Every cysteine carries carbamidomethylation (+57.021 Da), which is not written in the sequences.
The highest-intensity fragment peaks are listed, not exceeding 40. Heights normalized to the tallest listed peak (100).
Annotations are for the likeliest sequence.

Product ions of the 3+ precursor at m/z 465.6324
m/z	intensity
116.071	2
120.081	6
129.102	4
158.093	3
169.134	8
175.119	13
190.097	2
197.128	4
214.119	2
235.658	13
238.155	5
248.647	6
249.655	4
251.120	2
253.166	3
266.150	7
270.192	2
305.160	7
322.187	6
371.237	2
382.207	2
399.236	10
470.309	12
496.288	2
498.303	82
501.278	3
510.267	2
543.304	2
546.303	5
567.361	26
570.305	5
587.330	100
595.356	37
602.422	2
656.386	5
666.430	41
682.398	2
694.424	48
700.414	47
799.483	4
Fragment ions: none
Likeliest peptide: none found

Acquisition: Species: Nematostella vectensis. The proteins had been digested by trypsin. Measured on Q Exactive. These are deconvoluted peaks, so an ion of higher charge, the precursor included, can appear at its 1+ m/z.